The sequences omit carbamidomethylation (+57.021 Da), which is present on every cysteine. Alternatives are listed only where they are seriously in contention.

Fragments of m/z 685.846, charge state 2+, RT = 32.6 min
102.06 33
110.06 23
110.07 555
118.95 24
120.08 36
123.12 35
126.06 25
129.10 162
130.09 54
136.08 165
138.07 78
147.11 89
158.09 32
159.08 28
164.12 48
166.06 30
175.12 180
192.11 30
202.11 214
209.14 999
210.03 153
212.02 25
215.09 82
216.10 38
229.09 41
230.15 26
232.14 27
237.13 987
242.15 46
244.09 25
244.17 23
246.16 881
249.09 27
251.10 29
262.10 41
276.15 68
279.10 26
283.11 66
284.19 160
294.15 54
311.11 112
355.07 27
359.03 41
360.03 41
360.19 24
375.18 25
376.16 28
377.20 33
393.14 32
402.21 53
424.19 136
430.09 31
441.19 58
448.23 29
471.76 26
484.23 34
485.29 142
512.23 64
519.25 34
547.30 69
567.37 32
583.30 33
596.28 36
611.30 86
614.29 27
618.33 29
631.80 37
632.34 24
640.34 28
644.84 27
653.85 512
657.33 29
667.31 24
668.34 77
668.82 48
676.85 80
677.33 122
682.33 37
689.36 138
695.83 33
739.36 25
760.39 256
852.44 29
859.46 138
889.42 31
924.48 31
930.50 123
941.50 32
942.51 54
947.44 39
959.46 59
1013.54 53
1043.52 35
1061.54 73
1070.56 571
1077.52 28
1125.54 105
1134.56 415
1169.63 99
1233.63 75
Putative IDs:
- HVGM[Oxidation]AVAGLSADAR (99%)
Modifications: oxidation on M4
Formula: C56H95N19O19S
Theoretical neutral mass: 1369.6772 Da
Bonds covered: 10 of 13
Protein: Proteasome subunit alpha type (Esi_0078_0077, D8LT05)
Protein positions: 73-86
Species: Ectocarpus siliculosus
Order not shown by the fragments: G3-M4, S10-D12
Peak assignments: y1 (175.12) | y2 (246.16) | y5 (519.25) | y6 (632.34) | y7 (689.36) | y8 (760.39) | y9 (859.46) | y10 (930.50) | y12 (1134.56) | y13 (1233.63) | b2 (237.13) | b4 (441.19) | b5 (512.23) | b6 (611.30) | b7 (682.33) | b8 (739.36) | b9 (852.44) | b12 (1125.54) | y1-NH3 (158.09) | y11-CH4SO (1013.54) | y12-CH4SO (1070.56) | y13-CH4SO (1169.63) | b3-H2O (276.15) | b4-CH4SO (377.20) | b5-CH4SO (448.23) | b6-CH4SO (547.30) | b7-CH4SO (618.33) | b12-CH4SO (1061.54) | a2 (209.14) | a5 (484.23) | prec-CH4SO++ (653.85) | prec-H2O++ (676.85) | prec-NH3++ (677.33) | internal-SA (159.08) | internal-AVA (242.15) | immonium H (110.07)

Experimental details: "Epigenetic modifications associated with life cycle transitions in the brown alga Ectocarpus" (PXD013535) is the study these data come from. Source organism: Ectocarpus siliculosus. Experimental condition: strain: Ec32; material: histones from isolated nuclei; extract: acid-extracted histones, SDS-PAGE gel band, protease digest. Digestion was done with trypsin. The instrument in this experiment was Q Exactive HF-X; ions were fragmented by HCD.